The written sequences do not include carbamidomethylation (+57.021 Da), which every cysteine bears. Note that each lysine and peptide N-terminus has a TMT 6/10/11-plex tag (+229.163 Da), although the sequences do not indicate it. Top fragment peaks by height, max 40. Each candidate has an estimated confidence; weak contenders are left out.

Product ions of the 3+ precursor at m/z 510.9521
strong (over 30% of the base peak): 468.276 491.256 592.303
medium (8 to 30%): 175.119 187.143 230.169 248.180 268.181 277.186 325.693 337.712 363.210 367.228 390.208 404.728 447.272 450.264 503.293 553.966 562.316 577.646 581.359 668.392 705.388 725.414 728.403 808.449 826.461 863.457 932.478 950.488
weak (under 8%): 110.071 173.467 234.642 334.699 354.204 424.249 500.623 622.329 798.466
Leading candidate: HTLSGTITTSQR (very strong, 99%)
Calculated monoisotopic mass: 1529.8365 Da; Precursor error: -1.3 ppm; Intensity explained: 76%; Cleavages seen: 10 of 11; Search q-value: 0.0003; From protein: Protein YIP (CTHT_0029930, G0S8H8); Location: 61-72; Species: Chaetomium thermophilum; Observed mass: 1529.834 Da
Ion assignments: immonium H = 110.071, y(1) = 175.119, intact tag = 230.169, b(2) 2+ = 234.642, b(4)-H2O 2+ = 325.693, b(4) 2+ = 334.699, b(5)-H2O 2+ = 354.204, b(5) 2+ = 363.210, b(1) = 367.228, y(3) = 390.208, b(6)-H2O 2+ = 404.728, b(2)-H2O = 450.264, b(2) = 468.276, y(4) = 491.256, b(9)-H2O 2+ = 562.316, b(3) = 581.359, y(5) = 592.303, b(4) = 668.392, y(6) = 705.388, b(5) = 725.414, a(6) = 798.466, b(6)-H2O = 808.449, b(6) = 826.461, y(8) = 863.457, y(9)-H2O = 932.478, y(9) = 950.488

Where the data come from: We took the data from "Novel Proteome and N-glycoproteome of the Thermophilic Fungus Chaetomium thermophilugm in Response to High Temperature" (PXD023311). Sample from Thermochaetoides thermophila. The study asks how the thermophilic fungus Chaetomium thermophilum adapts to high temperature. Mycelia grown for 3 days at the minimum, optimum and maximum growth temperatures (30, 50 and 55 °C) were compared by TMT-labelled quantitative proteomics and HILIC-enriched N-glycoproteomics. The sample: strain: CGMCC 3.17990; material: mycelium; medium: CCM medium; time: 3 days growth; temperature: 30, 50 and 55 °C mixed in one TMT set; fraction: 1. Protein cleavage by trypsin. How were the spectra acquired? On Q Exactive Plus, using HCD.